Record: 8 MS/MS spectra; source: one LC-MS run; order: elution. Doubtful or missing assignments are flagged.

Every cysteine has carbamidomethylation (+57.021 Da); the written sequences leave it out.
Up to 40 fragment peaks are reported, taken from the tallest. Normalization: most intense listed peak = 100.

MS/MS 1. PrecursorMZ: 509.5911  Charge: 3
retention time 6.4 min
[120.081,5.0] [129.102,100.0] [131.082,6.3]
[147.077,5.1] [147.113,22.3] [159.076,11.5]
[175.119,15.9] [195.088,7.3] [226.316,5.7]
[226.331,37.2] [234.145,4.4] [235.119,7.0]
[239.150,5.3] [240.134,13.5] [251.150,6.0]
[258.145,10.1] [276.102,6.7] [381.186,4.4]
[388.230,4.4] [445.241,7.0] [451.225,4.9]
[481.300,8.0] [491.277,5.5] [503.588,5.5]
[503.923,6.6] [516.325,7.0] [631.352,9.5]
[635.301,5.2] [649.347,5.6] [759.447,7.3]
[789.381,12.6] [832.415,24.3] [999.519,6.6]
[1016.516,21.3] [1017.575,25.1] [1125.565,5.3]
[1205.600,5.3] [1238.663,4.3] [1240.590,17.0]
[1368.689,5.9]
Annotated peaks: {"y1": 175.119, "y3": 388.230, "y4": 516.325, "y5": 631.352, "y6": 759.447, "y10": 1238.663, "prec-H2O+++": 503.588, "prec-NH3+++": 503.923}
Assignment: GSGSHLNDKDKNVR
Reliability: 0.90
Also possible: ASKDGEIHRGEAEK (prob. 0.05)
Chemical formula: C61H103N23O23
Backbone bonds with an ion: 6 of 13

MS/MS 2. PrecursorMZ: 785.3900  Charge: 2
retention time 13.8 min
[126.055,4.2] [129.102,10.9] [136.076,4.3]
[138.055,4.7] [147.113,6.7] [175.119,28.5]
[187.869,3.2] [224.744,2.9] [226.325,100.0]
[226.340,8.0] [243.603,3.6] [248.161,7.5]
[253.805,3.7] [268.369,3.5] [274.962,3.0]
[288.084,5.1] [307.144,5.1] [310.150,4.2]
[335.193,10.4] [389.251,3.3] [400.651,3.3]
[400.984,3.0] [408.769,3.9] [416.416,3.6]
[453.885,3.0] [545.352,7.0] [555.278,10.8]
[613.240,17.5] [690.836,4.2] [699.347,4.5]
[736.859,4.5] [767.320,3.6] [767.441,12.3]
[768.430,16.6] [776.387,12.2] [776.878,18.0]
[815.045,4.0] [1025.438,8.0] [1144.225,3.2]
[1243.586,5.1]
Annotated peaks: {"y1": 175.119, "y3": 389.251, "y4": 545.352, "y11++": 699.347, "b3": 310.150, "b9": 1025.438, "y11-NH3++": 690.836, "prec-H2O++": 776.387, "prec-NH3++": 776.878}
Assignment: ATHEQQQSDRLTR
Reliability: 0.90
Also possible: none close
Chemical formula: C62H104N24O24
Backbone bonds with an ion: 5 of 12

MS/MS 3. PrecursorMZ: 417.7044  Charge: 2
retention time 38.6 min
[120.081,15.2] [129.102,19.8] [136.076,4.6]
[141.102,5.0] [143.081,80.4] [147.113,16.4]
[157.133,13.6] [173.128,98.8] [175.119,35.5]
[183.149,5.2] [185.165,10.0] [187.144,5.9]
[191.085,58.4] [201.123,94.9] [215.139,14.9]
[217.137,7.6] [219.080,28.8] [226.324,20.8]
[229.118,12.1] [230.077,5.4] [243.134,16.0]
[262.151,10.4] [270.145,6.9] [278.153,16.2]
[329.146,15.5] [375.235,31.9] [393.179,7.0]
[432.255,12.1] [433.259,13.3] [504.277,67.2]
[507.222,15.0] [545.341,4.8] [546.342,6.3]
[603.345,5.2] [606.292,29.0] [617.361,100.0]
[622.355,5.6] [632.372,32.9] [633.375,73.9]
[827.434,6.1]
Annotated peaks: {"y1": 147.113, "y2": 278.153, "y3": 393.179, "y4": 507.222, "y5": 606.292, "b2": 229.118, "y1-H2O": 129.102, "a2": 201.123}
Assignment: DLVNDMK
Reliability: 0.99
Also possible: none close
Chemical formula: C34H59N9O13S
Backbone bonds with an ion: 5 of 6

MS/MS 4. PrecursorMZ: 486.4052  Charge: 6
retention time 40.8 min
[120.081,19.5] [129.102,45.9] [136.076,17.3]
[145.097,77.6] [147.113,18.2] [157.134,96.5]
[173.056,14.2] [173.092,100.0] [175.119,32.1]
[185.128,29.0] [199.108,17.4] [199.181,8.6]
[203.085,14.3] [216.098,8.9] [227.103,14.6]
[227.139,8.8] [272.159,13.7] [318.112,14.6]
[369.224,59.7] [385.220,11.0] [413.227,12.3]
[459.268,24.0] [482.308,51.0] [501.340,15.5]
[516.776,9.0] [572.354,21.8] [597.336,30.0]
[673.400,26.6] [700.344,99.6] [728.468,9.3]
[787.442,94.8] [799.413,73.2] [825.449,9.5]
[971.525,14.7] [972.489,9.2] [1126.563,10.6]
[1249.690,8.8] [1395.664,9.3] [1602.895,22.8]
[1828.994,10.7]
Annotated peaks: {"y1": 147.113, "b13": 1395.664, "y1-H2O": 129.102, "b2-NH3": 227.103}
Assignment: KDEGKAPHWTSASLTEAAAHPHSPEMK
Reliability: 0.60
Also possible: none of these (prob. 0.40)

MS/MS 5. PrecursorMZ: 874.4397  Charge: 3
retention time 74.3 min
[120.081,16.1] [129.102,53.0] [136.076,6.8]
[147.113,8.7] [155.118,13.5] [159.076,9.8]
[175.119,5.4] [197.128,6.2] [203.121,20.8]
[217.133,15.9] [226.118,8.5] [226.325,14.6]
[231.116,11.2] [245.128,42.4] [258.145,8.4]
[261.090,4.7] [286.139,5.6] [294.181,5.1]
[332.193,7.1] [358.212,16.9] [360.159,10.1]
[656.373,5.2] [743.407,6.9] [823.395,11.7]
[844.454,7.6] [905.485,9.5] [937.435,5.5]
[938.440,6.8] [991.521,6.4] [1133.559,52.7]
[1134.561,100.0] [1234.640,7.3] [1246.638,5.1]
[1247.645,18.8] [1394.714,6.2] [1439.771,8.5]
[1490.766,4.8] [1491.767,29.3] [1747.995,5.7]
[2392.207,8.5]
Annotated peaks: {"y1": 147.113, "y3": 332.193, "y7": 656.373, "y8": 743.407, "y9": 844.454, "y10": 991.521, "b2": 231.116, "b3": 360.159, "y1-H2O": 129.102, "y2-NH3": 258.145, "a2": 203.121, "imm. F": 120.081}
Assignment: VMELESKLNEAKEEFTSGGPLGQK
Reliability: 0.90
Also possible: none close
Chemical formula: C113H185N29O40S
Backbone bonds with an ion: 8 of 23

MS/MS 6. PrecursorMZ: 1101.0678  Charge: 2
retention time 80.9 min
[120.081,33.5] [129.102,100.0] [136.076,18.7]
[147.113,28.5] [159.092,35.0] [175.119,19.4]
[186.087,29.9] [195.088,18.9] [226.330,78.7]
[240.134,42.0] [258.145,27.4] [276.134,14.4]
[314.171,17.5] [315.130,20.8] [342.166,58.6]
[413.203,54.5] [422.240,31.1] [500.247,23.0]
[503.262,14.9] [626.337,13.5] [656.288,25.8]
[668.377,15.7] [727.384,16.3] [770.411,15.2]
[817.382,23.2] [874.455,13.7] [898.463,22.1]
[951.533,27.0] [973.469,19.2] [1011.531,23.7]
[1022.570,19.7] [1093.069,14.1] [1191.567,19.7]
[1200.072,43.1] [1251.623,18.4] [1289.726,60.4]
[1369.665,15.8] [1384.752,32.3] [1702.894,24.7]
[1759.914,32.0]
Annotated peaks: {"y1": 147.113, "y13": 1384.752, "b2": 186.087, "b3": 315.130, "b5": 500.247, "b8": 817.382, "y1-H2O": 129.102, "imm. Y": 136.076}
Assignment: GQEKGPGYPQAEALLAEAMLK
Reliability: 0.90
Also possible: none close
Chemical formula: C97H157N25O31S
Backbone bonds with an ion: 5 of 20

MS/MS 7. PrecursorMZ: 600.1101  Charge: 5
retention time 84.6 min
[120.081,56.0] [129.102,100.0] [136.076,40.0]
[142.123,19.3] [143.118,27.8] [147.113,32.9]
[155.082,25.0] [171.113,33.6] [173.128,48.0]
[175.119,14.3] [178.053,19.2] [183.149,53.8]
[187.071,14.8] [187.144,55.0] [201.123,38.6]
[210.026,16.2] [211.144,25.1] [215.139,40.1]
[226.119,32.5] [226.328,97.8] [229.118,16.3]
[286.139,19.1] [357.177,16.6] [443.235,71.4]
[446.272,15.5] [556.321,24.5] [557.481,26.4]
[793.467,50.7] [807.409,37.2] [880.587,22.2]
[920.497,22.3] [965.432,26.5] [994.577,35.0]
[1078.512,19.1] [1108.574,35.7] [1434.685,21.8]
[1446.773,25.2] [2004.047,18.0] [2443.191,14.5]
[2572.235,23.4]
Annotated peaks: {"y1": 175.119, "y4": 443.235, "y5": 556.321, "y9": 994.577, "y21": 2443.191, "y22": 2572.235, "b2": 215.139, "a2": 187.144, "imm. F": 120.081}
Assignment: LTPLEACAHSFFDELRDPNVKLPNGR
Reliability: 0.90
Also possible: none close
Chemical formula: C132H206N38O40S
Backbone bonds with an ion: 7 of 25

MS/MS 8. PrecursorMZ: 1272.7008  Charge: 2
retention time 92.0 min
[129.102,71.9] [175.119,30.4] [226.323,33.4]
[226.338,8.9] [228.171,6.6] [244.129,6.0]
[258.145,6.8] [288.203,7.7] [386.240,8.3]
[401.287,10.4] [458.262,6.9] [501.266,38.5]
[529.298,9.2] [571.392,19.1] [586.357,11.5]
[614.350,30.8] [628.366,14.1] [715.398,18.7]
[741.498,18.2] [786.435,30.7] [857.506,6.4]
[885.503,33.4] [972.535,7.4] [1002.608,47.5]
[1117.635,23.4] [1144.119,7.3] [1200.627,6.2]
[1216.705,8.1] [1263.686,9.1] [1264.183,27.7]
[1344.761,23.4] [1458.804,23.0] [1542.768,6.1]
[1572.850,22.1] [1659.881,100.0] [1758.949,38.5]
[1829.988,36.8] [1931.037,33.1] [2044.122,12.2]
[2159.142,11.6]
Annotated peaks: {"y1": 175.119, "y2": 288.203, "y3": 401.287, "y5": 571.392, "y7": 741.498, "y9": 1002.608, "y10": 1117.635, "y11": 1216.705, "y13": 1344.761, "y14": 1458.804, "y15": 1572.850, "y16": 1659.881, "y17": 1758.949, "y18": 1829.988, "y19": 1931.037, "y20": 2044.122, "y21": 2159.142, "y22++": 1144.119, "b3": 258.145, "b4": 386.240, "b5": 501.266, "b6": 614.350, "b7": 715.398, "b8": 786.435, "b9": 885.503, "b10": 972.535, "b12": 1200.627, "b16": 1542.768, "y12-H2O++": 628.366, "a6": 586.357, "a9": 857.506, "prec-H2O++": 1263.686, "prec-NH3++": 1264.183, "int VK": 228.171, "int KD": 244.129, "int KDLT": 458.262}
Assignment: TGVKDLTAVSNNAGVDNFGLGLLLR
Reliability: 0.90
Also possible: none close
Chemical formula: C111H186N32O36
Backbone bonds with an ion: 18 of 24

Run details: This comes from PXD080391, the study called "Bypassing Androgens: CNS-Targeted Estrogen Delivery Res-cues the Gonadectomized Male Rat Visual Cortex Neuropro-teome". Organism: Rattus norvegicus. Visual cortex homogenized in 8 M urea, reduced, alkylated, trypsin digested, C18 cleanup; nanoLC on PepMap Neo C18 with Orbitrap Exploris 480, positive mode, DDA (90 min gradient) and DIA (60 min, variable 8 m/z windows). Sample details: strain: Brown Norway; material: visual cortex; treatment: orchiectomy. The protease here was trypsin. Acquired on Orbitrap Exploris 480.